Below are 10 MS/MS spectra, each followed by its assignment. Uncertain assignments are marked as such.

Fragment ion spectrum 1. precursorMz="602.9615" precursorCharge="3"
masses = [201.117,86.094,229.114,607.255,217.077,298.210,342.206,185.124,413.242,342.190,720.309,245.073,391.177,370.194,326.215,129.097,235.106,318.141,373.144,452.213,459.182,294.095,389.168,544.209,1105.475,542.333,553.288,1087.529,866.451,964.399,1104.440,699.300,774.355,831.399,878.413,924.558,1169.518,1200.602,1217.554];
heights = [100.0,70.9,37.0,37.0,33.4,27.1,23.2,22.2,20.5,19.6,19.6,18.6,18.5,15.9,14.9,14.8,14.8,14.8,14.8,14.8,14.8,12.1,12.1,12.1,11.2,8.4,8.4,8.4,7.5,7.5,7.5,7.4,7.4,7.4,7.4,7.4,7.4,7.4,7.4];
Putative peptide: DIIAILGM[Oxidation]DELSEEDK
Match confidence: 90%
Calculated monoisotopic mass: 1805.8605 Da; Backbone bonds with an ion: 7 of 15; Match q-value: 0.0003; Organism: Escherichia coli; Order taken from the database: D1-I2, I5-M8, D9-E10, S12-E13, E14-K16
Ions assigned:
86.094	L/I immonium
229.114	b2
607.255	y5
298.210	int IIA
342.206	b3
413.242	b4
391.177	y3
1087.529	b10
964.399	y8
1200.602	b11

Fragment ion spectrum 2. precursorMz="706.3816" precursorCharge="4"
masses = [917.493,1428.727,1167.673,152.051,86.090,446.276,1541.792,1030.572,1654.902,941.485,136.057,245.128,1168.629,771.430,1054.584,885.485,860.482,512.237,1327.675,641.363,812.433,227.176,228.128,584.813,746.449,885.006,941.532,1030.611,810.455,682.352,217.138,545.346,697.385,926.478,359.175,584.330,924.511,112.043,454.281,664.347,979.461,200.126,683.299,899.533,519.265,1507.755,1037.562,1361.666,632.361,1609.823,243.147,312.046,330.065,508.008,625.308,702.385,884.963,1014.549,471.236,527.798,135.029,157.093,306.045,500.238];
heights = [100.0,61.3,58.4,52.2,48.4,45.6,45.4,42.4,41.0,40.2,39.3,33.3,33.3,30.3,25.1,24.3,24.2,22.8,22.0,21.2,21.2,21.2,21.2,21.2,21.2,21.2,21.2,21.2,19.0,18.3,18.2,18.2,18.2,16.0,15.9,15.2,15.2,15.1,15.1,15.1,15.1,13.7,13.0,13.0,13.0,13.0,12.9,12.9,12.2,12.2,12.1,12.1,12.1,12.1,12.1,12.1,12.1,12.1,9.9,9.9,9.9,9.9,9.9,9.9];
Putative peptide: MLNKPVEELNIITC[Carbamidomethyl]HLGNGGSVSAIR
Match confidence: 99%
Calculated monoisotopic mass: 2821.4579 Da; Backbone bonds with an ion: 16 of 25; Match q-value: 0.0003; Organism: Escherichia coli; Order taken from the database: M1-L2, K4-P5, V6-E7, C14-H15, N18-G20, S23-R26
Ions assigned:
917.493	y10
1428.727	y14
446.276	y4
1541.792	y15
1030.572	y11
1654.902	y16
941.485	b8
245.128	b2
1168.629	b10
1054.584	b9
860.482	y9
1327.675	y13
641.363	b11(2+)
812.433	b7
584.813	b10(2+)
217.138	a2
545.346	y5
359.175	b3
584.330	b5
664.347	y13(2+)
519.265	b9-NH3(2+)
1037.562	b9-NH3
632.361	y6
884.963	y17(2+)
471.236	b8(2+)
527.798	b9(2+)

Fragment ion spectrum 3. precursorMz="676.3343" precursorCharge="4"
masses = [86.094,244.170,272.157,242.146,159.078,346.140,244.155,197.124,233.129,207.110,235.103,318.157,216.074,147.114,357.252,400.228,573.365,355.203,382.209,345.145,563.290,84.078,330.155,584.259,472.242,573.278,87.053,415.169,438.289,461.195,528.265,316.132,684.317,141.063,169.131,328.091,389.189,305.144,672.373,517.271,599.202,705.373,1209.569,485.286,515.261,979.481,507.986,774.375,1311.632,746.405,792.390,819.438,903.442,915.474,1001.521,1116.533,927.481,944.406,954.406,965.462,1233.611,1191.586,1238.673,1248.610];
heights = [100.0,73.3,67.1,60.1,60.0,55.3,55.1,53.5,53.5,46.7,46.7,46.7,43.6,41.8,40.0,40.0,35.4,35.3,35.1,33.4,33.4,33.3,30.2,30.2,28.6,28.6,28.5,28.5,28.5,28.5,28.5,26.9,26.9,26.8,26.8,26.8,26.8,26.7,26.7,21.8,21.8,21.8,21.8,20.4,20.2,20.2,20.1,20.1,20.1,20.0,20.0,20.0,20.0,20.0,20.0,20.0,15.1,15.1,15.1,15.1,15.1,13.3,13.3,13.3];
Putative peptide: SALQYAASVAGLM[Oxidation]ITTEC[Carbamidomethyl]M[Oxidation]VTDLPK
Match confidence: 90%
Calculated monoisotopic mass: 2701.3013 Da; Backbone bonds with an ion: 12 of 24; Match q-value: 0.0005; Organism: Escherichia coli; Order taken from the database: S1-A2, V9-T15, T16-E17, M19-D22
Ions assigned:
86.094	L/I immonium
244.170	y2
272.157	b3
159.078	b2
147.114	y1
357.252	y3
400.228	b4
382.209	b4-H2O
563.290	b5
141.063	b2-H2O
389.189	int AGLM[Oxidation]
705.373	b7
1209.569	y10
979.481	y8
774.375	b8-H2O
792.390	b8
819.438	y7
915.474	y8-CH4SO
1001.521	b11-H2O

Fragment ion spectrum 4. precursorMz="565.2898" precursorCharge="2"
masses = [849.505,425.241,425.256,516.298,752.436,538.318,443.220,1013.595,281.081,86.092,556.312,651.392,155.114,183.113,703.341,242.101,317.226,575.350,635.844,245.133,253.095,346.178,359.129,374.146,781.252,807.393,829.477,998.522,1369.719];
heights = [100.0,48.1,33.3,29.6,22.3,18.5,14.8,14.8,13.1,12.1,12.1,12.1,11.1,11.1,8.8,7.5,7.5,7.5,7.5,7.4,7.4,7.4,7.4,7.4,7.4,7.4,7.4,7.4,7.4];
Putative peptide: S[Phospho]IPTIMIFK
Match confidence: 90%
Calculated monoisotopic mass: 1128.5654 Da; Backbone bonds with an ion: 3 of 8; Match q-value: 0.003; Organism: Escherichia coli; Order taken from the database: S1-I2, I5-K9
Ions assigned:
849.505	y7
425.256	y7(2+)
516.298	prec-H3PO4(2+)
752.436	y6
556.312	int PTIMI
651.392	y5
183.113	b2-H3PO4
245.133	int IM
253.095	a2
346.178	int TIM

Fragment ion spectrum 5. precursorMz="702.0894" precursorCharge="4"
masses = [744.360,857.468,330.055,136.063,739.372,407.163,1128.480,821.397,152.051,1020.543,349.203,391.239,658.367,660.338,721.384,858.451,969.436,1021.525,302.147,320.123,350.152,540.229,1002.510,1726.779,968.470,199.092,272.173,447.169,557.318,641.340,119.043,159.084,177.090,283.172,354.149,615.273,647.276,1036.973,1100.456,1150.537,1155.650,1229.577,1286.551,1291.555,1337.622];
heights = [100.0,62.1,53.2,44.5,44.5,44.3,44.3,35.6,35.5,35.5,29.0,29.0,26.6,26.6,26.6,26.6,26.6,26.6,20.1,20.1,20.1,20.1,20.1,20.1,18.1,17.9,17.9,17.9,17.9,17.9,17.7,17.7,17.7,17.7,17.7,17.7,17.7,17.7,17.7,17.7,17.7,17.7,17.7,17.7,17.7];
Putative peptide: DHTPPPVLYWLSGLTC[Carbamidomethyl]NDENFTTK
Match confidence: 90%
Calculated monoisotopic mass: 2804.3116 Da; Backbone bonds with an ion: 6 of 23; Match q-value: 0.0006; Organism: Escherichia coli; Order taken from the database: D1-V7, Y9-L11, S12-T15, C16-D18, E19-F21, T22-K24
Ions assigned:
744.360	b7
857.468	b8
739.372	y6
1128.480	y9
349.203	y3
660.338	b11(2+)
1002.510	b9-H2O

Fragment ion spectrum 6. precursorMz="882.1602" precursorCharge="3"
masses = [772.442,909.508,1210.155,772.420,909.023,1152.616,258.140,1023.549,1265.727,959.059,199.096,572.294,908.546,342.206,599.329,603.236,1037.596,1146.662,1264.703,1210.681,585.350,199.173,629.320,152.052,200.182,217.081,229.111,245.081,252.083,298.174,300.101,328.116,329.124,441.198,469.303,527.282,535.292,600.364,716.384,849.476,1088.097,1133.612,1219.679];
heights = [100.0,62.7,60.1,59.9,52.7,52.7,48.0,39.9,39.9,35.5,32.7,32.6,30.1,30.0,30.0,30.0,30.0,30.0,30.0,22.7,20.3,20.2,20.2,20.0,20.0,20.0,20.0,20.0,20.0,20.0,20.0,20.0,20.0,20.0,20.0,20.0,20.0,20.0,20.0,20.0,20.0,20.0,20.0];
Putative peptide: LIDETGVTPVINQIELHPLMQQR
Match confidence: 60%
Ions assigned:
772.420	y6
572.294	b5
342.206	b3
1264.703	y10
629.320	b6

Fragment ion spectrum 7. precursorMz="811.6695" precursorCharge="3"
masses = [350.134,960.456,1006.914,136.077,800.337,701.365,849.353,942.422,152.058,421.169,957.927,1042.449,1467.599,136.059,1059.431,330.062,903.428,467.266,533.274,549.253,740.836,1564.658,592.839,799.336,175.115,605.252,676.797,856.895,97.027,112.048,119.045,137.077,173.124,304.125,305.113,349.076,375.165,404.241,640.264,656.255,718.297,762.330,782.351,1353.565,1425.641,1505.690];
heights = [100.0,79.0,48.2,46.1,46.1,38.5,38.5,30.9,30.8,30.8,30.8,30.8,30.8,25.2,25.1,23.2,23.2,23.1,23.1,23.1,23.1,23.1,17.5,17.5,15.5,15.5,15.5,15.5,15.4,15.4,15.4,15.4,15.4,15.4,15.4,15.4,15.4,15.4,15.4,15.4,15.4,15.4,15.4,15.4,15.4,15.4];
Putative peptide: ADYADSLTENGTHGSDS[Phospho]VESAAR
Match confidence: 85%
Other contenders: ADYADSLTENGTHGSDSVES[Phospho]AAR, 10%
These differ only in where the modification sits.
Calculated monoisotopic mass: 2431.9765 Da; Backbone bonds with an ion: 7 of 22; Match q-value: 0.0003; Organism: Escherichia coli; Order taken from the database: A1-Y3, D5-L7, T8-E9, G11-D16, S17-V18, E19-R23
Ions assigned (best match):
350.134	b3
960.456	y10-H3PO4
1006.914	y19(2+)
136.077	Y immonium
701.365	y7-H3PO4
849.353	y16(2+)
421.169	b4
957.927	y19-H3PO4(2+)
1042.449	y20(2+)
1467.599	y14
903.428	y9-H3PO4
533.274	y5
549.253	y11-H3PO4(2+)
799.336	y7
856.895	y17-H3PO4(2+)
640.264	y12-NH3(2+)
718.297	b7-H2O
1353.565	y13

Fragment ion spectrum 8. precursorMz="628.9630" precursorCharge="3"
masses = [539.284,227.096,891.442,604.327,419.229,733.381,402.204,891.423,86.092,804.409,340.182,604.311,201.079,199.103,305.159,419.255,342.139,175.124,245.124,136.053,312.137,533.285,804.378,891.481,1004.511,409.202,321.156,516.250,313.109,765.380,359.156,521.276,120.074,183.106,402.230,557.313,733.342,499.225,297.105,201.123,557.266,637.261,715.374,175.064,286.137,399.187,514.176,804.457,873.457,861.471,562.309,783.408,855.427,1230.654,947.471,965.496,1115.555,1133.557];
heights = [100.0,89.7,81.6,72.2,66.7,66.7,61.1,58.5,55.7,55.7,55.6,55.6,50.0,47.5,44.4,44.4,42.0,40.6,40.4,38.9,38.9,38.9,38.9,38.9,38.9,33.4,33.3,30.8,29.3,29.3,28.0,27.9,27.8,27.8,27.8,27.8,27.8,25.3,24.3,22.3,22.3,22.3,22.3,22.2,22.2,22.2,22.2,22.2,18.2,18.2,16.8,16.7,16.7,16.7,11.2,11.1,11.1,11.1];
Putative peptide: SSSS[Phospho]LLPELSAEANPFR
Match confidence: 30%
Other contenders: SS[Phospho]SSLLPELSAEANPFR, 25%; SSS[Phospho]SLLPELSAEANPFR, 20%; S[Phospho]SSSLLPELSAEANPFR, 15%
These differ only in where the modification sits.
Organism: Escherichia coli
Ions assigned (best match):
604.327	y5
891.423	y8
804.409	y7
305.159	y2-NH3
533.285	y4
1004.511	y9
516.250	y4-NH3
637.261	b6-H2O
1115.555	y10-H2O
1133.557	y10

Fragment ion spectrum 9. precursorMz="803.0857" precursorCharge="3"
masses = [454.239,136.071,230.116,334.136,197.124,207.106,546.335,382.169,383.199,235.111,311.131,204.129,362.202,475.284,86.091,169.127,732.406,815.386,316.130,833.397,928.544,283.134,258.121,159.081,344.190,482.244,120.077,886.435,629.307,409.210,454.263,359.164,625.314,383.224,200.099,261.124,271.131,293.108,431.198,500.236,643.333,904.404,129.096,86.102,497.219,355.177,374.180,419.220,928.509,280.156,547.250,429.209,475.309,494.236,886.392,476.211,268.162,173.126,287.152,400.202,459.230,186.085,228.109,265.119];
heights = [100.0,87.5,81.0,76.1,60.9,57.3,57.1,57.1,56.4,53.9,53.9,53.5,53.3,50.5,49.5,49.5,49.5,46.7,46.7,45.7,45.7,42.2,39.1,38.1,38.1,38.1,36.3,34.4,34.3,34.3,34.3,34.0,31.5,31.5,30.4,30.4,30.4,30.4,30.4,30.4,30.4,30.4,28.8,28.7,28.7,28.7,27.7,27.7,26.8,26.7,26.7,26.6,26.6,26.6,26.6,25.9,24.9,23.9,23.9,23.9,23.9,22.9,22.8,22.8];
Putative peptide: TQGAAAFEGAVIAYEPVWAIGTGK
Match confidence: 90%
Calculated monoisotopic mass: 2406.2220 Da; Backbone bonds with an ion: 8 of 23; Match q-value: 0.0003; Organism: Escherichia coli; Order taken from the database: T1-Q2, G3-A5, A6-A10, V11-E15, P16-V17, G21-K24
Ions assigned:
230.116	b2
546.335	y6
362.202	y4
475.284	y5
732.406	y7
344.190	y4-H2O
482.244	b6-H2O
629.307	b7-H2O
904.404	b10
928.509	y9
429.209	b5
886.392	b10-H2O

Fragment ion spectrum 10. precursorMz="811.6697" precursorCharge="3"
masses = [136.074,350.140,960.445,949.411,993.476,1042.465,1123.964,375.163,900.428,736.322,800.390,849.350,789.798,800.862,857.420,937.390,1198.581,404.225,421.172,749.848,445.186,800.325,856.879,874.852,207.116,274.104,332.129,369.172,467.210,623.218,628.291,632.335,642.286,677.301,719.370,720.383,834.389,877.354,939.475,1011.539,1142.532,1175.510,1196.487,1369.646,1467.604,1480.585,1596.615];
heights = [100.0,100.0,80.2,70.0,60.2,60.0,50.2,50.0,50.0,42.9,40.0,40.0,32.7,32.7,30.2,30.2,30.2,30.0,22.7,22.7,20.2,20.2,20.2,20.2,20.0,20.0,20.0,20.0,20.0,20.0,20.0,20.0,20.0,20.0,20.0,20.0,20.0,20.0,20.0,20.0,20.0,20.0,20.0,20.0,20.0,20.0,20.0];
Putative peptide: ADYADSLTENGTHGS[Phospho]DSVESAAR
Match confidence: 98%
Calculated monoisotopic mass: 2431.9765 Da; Backbone bonds with an ion: 11 of 22; Organism: Escherichia coli; Order taken from the database: A1-D2, S6-L7, N10-S15, V18-E19, S20-R23
Ions assigned:
136.074	Y immonium
350.140	b3
960.445	y10-H3PO4
949.411	y18(2+)
1123.964	y21(2+)
900.428	y18-H3PO4(2+)
736.322	b7
849.350	y16(2+)
789.798	y15-H2O(2+)
404.225	y4
421.172	b4
856.879	y17-H3PO4(2+)
274.104	int ADS
332.129	b3-H2O
628.291	y13-H3PO4(2+)
632.335	y6
719.370	y7
834.389	y8
1467.604	y14
1596.615	y15

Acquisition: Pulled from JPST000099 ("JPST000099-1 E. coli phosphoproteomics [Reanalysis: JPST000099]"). Organism of origin: Escherichia coli. The digesting enzyme was trypsin. The instrument used was TripleTOF 5600.